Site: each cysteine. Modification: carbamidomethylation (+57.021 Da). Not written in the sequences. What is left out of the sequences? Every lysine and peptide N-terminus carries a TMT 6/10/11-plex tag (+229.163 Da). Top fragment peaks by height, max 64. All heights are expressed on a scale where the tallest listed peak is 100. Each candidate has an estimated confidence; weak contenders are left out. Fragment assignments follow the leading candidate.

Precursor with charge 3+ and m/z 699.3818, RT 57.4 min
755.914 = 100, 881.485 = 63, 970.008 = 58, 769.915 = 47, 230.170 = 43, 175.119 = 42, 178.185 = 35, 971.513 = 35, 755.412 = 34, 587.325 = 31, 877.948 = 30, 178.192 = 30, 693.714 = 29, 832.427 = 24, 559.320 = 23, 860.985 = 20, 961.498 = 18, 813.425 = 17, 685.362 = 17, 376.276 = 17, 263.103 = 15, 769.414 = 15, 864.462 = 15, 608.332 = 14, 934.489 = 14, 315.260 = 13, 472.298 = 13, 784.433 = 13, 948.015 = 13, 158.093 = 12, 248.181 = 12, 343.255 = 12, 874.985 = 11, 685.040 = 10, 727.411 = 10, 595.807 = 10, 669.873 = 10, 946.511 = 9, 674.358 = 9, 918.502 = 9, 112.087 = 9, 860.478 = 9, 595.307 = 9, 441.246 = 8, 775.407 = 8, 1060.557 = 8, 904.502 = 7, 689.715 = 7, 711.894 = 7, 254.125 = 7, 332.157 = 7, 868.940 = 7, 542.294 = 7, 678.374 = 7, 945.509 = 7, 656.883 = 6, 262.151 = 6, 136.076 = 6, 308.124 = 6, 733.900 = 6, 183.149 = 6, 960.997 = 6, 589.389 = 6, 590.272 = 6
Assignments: 175.119 y1 +R, 262.151 y2 +S, 559.320 y5 +PLS, 727.411 y7 +PA, 784.433 y8 +G, 881.485 y9 +P, 441.246 y9^2, 711.894 y14^2, 755.412 y15^2 +S, 343.255 b1 +I, 472.298 b2 +E, 587.325 b3 +D, 674.358 b4 +S, 775.407 b5 +T, 832.427 b6 +G, 945.509 b7 +L, 608.332 b9^2 +NR, 685.362 b11^2 +PG, 733.900 b12^2 +P, 769.414 b13^2 +A, 158.093 y1-17, 332.157 y3-17, 542.294 y5-17, 864.462 y9-17, 868.940 y17-17^2, 315.260 a1, 693.714 precursor-17^3, 112.087 imm(R-17), 230.170 cleaved tag
Sequence: IEDSTGLNRPGPAPLSSR [confident, 99%]
PTMs: only the fixed ones | Formula: C86[13C]4H151N26[15N]O30 | Mass error: +0.5 ppm | Share of listed intensity explained: 45% | Bond coverage: 14 of 17 | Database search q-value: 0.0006 | Protein match: Ribosome quality control complex subunit TCF25 (TCF25, Q9BQ70) | Observed mass: 2095.124 Da | Stretches of unproven order: N8-R9, P14-S16

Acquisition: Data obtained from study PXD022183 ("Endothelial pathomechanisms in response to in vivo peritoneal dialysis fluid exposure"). Derived from Homo sapiens. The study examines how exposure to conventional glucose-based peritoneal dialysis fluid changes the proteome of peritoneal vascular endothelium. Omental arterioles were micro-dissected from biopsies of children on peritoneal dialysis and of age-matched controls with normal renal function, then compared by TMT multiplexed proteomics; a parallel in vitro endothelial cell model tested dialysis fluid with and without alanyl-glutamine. Digest: trypsin. For these measurements the instrument was Q Exactive and fragmentation was done by HCD.